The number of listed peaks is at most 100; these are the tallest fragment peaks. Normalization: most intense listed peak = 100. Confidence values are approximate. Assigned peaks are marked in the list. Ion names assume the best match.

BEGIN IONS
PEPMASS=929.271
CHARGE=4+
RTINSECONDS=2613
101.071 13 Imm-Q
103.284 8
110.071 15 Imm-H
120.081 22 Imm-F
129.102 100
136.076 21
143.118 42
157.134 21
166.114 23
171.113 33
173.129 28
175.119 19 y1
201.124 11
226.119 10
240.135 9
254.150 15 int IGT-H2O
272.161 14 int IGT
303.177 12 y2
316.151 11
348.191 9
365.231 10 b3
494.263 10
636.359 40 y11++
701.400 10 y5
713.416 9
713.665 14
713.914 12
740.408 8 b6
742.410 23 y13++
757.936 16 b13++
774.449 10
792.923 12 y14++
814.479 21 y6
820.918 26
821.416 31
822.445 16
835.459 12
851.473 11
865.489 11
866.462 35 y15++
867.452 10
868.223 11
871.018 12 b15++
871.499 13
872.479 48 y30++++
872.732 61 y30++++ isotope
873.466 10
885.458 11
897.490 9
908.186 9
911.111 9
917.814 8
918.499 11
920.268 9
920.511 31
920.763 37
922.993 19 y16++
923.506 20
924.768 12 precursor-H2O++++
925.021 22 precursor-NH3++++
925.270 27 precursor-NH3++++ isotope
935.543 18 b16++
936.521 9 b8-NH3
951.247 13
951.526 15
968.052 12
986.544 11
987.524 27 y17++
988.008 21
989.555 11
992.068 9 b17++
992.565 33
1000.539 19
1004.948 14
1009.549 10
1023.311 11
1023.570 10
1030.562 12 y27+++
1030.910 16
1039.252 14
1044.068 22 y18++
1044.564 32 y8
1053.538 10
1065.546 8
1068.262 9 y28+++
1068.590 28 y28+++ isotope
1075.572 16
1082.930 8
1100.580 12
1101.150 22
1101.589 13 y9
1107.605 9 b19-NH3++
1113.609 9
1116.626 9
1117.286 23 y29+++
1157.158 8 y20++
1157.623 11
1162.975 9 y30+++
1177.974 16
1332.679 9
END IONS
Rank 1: KVHFIDGRLPHTLLLEIFTPDGIGTEIIREQR (confidence 99%)
Chemical formula: C169H273N47O47 | Matched intensity: 41% | Bond coverage: 20 of 31 | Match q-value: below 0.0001 | Protein: Acetylglutamate kinase (argB, B2URE3) | Species: Akkermansia muciniphila | Order not shown by the fragments: K1-V2, G7-T12, P20-D21, G22-I23, T25-E26, I28-E30

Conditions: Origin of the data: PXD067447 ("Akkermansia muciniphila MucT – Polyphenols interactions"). The material is from Akkermansia muciniphila ATCC BAA-835. The sample: strain: MucT (ATCC BAA-835); material: cells; medium: basal medium; treatment: vehicle control; time: 21 h. The protease used was trypsin. Tandem mass spectra were obtained on Orbitrap Exploris 480 by means of HCD fragmentation.